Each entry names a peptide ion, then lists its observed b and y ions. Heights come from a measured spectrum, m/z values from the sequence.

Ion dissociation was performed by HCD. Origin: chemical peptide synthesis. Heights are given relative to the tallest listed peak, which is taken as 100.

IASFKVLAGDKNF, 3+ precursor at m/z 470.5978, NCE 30
166.09:21 = y1
185.13:100 = b2
280.13:31 = y2
408.22:28 = y3
419.23:10 = b4
496.28:34 = y9++
547.32:7 = b5
569.82:14 = y10++
580.27:48 = y5
613.33:52 = y11++
646.39:62 = b6
648.85:76 = y12++
651.31:86 = y6
764.39:66 = y7
863.46:45 = y8
991.56:17 = y9

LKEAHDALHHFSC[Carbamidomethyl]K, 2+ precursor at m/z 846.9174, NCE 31
147.11:8 = y1
242.19:24 = b2
307.14:45 = y2
371.23:31 = b3
394.18:89 = y3
442.27:19 = b4
541.24:79 = y4
576.80:12 = b10++
579.32:43 = b5
626.29:25 = y10++
650.33:17 = b11++
661.81:45 = y11++
678.30:100 = y5
693.85:21 = b12++
694.35:53 = b6
726.33:90 = y12++
765.39:27 = b7
773.86:38 = b13++
790.38:45 = y13++
815.36:63 = y6
878.47:40 = b8
928.45:27 = y7
999.48:62 = y8
1015.53:78 = b9
1114.51:69 = y9
1152.59:44 = b10
1251.57:60 = y10
1299.66:44 = b11
1322.61:40 = y11
1386.69:14 = b12
1451.65:35 = y12

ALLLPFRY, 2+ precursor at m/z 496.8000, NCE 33
182.08:3 = y1
185.13:41 = b2
291.66:13 = y4++
298.21:29 = b3
338.18:2 = y2
485.25:4 = y3
582.30:100 = y4
695.39:40 = y5
808.47:46 = y6

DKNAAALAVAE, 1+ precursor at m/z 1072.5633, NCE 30
244.13:13 = b2
358.17:14 = b3
429.21:26 = b4
500.25:41 = b5
571.28:61 = b6
684.37:78 = b7
755.40:100 = b8
854.47:77 = b9
925.51:31 = b10

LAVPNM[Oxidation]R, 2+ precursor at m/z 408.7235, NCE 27
175.12:1 = y1
185.13:64 = b2
267.13:33 = y4++
284.20:5 = b3
316.66:15 = y5++
436.20:4 = y3
533.25:100 = y4
632.32:20 = y5
703.36:11 = y6

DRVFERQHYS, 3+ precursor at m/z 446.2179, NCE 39
106.05:30 = y1
269.11:21 = y2
272.14:20 = b2
371.20:16 = b3
402.21:100 = b6++
406.17:3 = y3
466.24:61 = b7++
518.27:14 = b4
534.77:57 = b8++
647.31:19 = b5
690.33:2 = y5
803.42:6 = b6
931.47:13 = b7

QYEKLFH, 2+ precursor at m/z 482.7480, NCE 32
156.08:100 = y1
272.67:2 = y4++
292.13:3 = b2
303.15:32 = y2
337.19:2 = y5++
405.21:3 = b6++
416.23:16 = y3
418.72:3 = y6++
421.17:2 = b3
544.32:15 = y4
673.37:16 = y5
809.42:3 = b6
836.43:5 = y6

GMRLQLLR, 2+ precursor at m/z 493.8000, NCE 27
175.12:100 = y1
189.07:11 = b2
288.20:11 = y2
345.17:18 = b3
350.20:7 = b6++
399.77:6 = y6++
401.29:13 = y3
406.74:4 = b7++
458.25:3 = b4
529.35:27 = y4
586.31:15 = b5
642.43:41 = y5
699.40:38 = b6
812.48:81 = b7

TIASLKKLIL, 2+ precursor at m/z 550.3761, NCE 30
132.10:12 = y1
215.14:100 = b2
245.19:21 = y2
286.18:20 = b3
364.28:3 = y6++
373.21:6 = b4
407.79:10 = y7++
428.29:5 = b8++
443.31:72 = y8++
484.83:23 = b9++
486.29:2 = b5
486.36:12 = y4
499.85:15 = y9++
614.46:13 = y5
727.54:8 = y6
742.48:10 = b7
814.58:17 = y7
855.57:16 = b8
885.61:60 = y8
968.65:3 = b9

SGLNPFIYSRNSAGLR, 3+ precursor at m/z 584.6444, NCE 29
145.06:2 = b2
175.12:3 = y1
258.14:8 = b3
372.19:5 = b4
430.74:2 = y8++
512.27:10 = y9++
568.81:8 = y10++
642.35:10 = y11++
690.87:100 = y12++
747.89:35 = y13++
804.44:4 = y14++
832.95:2 = y15++

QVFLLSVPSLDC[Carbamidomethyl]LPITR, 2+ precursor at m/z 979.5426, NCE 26
175.12:1 = y1
228.13:5 = b2
375.20:7 = b3
486.30:5 = y4
488.29:10 = b4
586.31:1 = y10++
601.37:10 = b5
688.40:5 = b6
759.42:7 = y6
787.47:6 = b7
874.45:9 = y7
987.53:2 = y8
1074.56:2 = y9
1171.61:100 = y10
1270.68:9 = y11
1357.71:18 = y12
1470.80:5 = y13
1583.88:1 = y14

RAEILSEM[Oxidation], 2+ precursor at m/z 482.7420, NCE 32
166.05:100 = y1
228.15:2 = b2
295.10:5 = y2
357.19:19 = b3
382.13:6 = y3
470.27:29 = b4
583.36:39 = b5
670.39:25 = b6
799.43:34 = b7

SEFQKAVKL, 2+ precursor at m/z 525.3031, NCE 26
132.10:7 = y1
217.08:56 = b2
260.20:47 = y2
359.27:7 = y3
364.15:10 = b3
417.27:65 = y7++
430.30:10 = y4
459.76:18 = b8++
481.79:7 = y8++
492.21:7 = b4
558.40:17 = y5
620.30:6 = b5
686.46:16 = y6
691.34:22 = b6
790.41:100 = b7
833.52:54 = y7
918.50:5 = b8